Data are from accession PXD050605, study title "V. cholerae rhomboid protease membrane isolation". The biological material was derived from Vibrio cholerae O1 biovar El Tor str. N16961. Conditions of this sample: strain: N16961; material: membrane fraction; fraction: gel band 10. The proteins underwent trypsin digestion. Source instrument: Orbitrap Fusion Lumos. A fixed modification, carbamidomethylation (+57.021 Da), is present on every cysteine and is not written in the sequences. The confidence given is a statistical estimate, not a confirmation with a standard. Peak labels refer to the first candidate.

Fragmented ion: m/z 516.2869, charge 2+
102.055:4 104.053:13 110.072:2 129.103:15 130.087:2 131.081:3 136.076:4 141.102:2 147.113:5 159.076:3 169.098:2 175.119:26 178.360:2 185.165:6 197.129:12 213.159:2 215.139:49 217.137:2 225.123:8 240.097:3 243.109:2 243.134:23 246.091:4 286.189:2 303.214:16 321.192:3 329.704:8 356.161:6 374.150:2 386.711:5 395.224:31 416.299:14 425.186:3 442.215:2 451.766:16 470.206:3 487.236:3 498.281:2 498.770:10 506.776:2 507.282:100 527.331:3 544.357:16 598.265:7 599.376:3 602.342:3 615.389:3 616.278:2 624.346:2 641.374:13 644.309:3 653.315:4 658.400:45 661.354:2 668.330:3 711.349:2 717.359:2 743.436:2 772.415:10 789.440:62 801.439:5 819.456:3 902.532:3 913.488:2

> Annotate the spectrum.
mz,ion
507.282,prec-H2O++
789.440,y6
215.139,a2
658.400,y5
395.224,y6++
175.119,y1
243.134,b2
451.766,y7++
303.214,y2
544.357,y4
416.299,y3
104.053,imm(M)
641.374,y5-NH3
772.415,y6-NH3
329.704,y5++
225.123,b2-H2O
598.265,b5-H2O
356.161,b3-H2O
386.711,y6-NH3++
246.091,int(MN)
102.055,a1
487.236,int(LMNQ)
470.206,b4-H2O
527.331,y4-NH3
902.532,y7
321.192,y5-NH3++
616.278,b5
243.109,int(NQ)
374.150,int(MNQ)
286.189,y2-NH3
711.349,b6-H2O

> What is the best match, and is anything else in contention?
ELMNQIKR
Chance of being right: 99%

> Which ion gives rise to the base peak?
The signal at m/z 507.282 is annotated prec-H2O++: the whole peptide after loss of water.